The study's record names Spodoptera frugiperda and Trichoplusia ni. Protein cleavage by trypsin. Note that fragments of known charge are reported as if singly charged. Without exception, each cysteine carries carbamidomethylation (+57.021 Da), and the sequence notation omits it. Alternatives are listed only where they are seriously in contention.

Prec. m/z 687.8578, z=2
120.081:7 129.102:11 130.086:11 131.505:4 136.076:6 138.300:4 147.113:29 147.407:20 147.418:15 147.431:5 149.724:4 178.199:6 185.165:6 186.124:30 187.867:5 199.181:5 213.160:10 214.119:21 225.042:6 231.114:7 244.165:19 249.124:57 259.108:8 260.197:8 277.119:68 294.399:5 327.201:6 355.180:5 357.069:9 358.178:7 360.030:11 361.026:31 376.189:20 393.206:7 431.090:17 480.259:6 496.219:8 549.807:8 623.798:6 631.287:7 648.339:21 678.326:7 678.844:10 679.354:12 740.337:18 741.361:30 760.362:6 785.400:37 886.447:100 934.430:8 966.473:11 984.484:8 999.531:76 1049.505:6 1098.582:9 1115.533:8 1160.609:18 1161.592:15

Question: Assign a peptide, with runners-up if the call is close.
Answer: EFVITHQEMIK
Match confidence: 0.99
Alternatives: none

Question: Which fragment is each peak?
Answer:
ion	m/z
imm(F)	120.081
y1-H2O	129.102
y1-NH3	130.086
y1	147.113
int(VI-CO)	185.165
int(VI)	213.160
a2	249.124
b2-H2O	259.108
y2	260.197
b2	277.119
b3-H2O	358.178
b3	376.189
y6(2+)	393.206
int(ITHQ)	480.259
int(THQE)	496.219
y9(2+)	549.807
y5	648.339
precursor-H2O(2+)	678.844
precursor-NH3(2+)	679.354
y6	785.400
y7	886.447
b8-H2O	966.473
b8	984.484
y8	999.531
y9	1098.582
b9	1115.533